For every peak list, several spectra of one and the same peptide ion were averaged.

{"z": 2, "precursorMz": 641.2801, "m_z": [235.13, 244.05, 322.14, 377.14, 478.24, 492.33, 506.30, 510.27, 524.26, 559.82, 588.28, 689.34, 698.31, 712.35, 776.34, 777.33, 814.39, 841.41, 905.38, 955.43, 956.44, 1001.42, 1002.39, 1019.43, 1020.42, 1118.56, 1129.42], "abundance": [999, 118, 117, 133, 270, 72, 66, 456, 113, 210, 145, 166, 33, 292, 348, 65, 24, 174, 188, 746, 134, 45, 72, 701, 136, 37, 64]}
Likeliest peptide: YVNESTHEM(+15.99)R (0.99)
Formula: C52H80N16O20S; Monoisotopic mass: 1280.5456 Da; Matched intensity: 71%; Bond coverage: 7 of 9
Fragment ions: a2 235.13, y8 1019.43, y8(2+) 510.27, y6 776.34, a4 478.24, y9(2+) 559.82, y7 905.38, y5 689.34, y4 588.28, y8+i 1020.42, b3 377.14, y2 322.14, y8-17 1002.39, b4 506.30, y6+i 777.33, y8-18 1001.42, y9 1118.56, b7-17 814.39

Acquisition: Sample source (organism): Escherichia coli. For these spectra the fragmentation method was HCD. Fragment m/z values are accurate only to about 0.5.